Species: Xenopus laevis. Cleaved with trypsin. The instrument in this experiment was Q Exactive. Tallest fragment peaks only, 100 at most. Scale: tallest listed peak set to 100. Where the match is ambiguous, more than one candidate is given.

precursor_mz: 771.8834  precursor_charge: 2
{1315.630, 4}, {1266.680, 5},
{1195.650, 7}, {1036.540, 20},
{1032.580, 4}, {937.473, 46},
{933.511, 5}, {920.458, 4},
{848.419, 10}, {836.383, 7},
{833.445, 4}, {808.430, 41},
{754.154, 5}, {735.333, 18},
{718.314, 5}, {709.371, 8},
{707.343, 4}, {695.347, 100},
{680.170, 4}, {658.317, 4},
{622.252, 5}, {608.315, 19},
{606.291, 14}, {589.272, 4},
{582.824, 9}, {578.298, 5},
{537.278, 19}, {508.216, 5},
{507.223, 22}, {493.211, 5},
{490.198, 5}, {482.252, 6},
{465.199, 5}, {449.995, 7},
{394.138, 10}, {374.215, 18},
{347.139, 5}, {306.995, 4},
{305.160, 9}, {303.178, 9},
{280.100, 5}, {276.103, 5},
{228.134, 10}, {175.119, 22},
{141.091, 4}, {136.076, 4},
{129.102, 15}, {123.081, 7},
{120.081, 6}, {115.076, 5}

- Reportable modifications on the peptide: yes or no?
  Yes - trioxidation on C3.

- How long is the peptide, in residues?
  A total of 13 residues.

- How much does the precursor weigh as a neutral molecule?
  Evaluating 2 × (m/z − 1.00728) gives 1541.752 Da.

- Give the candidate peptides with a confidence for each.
  INC[Trioxidation]KVEISAYAQR (90%)

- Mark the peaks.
  Y immonium (136.076); y1 (175.119); b2 (228.134); y2 (303.178); y3 (374.215); internal-NC[Trioxidation]K (394.138); b4-NH3 (490.198); internal-NC[Trioxidation]KV (493.211); b4 (507.223); y4 (537.278); a5 (578.298); y10^2 (582.824); b5 (606.291); y5 (608.315); y11^2 (658.317); y6 (695.347); a6 (707.343); b6-NH3 (718.314); b6 (735.333); y7 (808.430); b7 (848.419); y8 (937.473); y9 (1036.540); y11 (1315.630)